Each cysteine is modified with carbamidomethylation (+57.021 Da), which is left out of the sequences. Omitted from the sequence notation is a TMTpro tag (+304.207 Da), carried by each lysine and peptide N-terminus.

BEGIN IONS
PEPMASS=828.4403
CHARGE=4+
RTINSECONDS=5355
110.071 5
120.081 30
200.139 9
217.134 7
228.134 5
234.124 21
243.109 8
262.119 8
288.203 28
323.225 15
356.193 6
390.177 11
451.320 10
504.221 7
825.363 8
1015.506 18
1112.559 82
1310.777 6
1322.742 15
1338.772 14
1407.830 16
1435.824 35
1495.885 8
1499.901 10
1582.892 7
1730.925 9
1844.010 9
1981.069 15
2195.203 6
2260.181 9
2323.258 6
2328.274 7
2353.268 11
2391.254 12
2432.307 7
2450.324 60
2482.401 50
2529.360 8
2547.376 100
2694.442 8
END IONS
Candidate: NFQNIFPPSATLHLSNIPPSVAEEDLR
Certainty: 0.60
Fragment ions: 1112.559 y(10); 120.081 imm. F; 288.203 y(2); 1015.506 y(9); 390.177 int FQN; 356.193 int QNI; 110.071 imm. H

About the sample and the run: Sample source (organism): Rattus norvegicus. Conditions of this sample: material: hippocampus; time: young adult (8 weeks old at start); tmt mix: ethanol gavage and water gavage rats; fraction: 9. Proteolysis was carried out with trypsin. These spectra were measured on Q Exactive HF.